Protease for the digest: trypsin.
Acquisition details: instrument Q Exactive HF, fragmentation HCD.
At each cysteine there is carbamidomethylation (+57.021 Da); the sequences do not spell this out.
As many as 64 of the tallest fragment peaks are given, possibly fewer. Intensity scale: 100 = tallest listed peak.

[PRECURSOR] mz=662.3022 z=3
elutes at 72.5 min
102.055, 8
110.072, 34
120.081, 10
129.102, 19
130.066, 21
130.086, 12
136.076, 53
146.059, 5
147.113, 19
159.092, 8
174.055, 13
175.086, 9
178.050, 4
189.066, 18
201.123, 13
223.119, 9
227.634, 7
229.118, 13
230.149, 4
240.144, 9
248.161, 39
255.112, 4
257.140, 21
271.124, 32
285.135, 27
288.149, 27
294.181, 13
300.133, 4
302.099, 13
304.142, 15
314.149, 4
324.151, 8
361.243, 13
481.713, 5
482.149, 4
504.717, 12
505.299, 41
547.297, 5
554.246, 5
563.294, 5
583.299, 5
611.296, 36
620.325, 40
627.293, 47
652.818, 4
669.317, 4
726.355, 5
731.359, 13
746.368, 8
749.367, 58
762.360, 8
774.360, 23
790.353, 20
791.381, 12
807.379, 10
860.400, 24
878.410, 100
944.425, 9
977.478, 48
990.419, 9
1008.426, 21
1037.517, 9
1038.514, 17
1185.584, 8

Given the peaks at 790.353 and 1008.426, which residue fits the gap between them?
The gap comes to 218.073. The residue that fits is tryptophan (W) with dioxidation, residue mass 218.069.

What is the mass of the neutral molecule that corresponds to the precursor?
The value is 1983.885 Da, the product of (m/z − 1.00728) and 3.

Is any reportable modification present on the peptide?
Affirmative: oxidation on M1 and dioxidation on W7.

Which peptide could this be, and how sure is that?
M(+15.99)RPPEYW(+31.99)VEEDGSITK
Assignment confidence: probable
Close rivals: nothing close

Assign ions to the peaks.
147.11 y1 +K, 248.16 y2 +T, 361.24 y3 +I, 505.30 y5 +GS, 620.33 y6 +D, 749.37 y7 +E, 878.41 y8 +E, 977.48 y9 +V, 304.14 b2 +M(+15.99)R, 627.29 b5 +PPE, 314.15 b5++, 790.35 b6 +Y, 1008.43 b7 +W(+31.99), 504.72 b7++, 554.25 b8++ +V, 129.10 y1-H2O, 130.09 y1-NH3, 230.15 y2-H2O, 731.36 y7-H2O, 860.40 y8-H2O, 240.14 b2-CH4SO, 563.29 b5-CH4SO, 726.36 b6-CH4SO, 944.43 b7-CH4SO, 990.42 b7-H2O, 762.36 a6, 201.12 SI internal, 229.12 VE internal, 302.10 EDG internal, 102.06 Imm-E, 136.08 Imm-Y, 159.09 Imm-W

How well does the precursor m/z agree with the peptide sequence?
Using the theoretical m/z of 662.3034, one obtains an error of -1.8 ppm.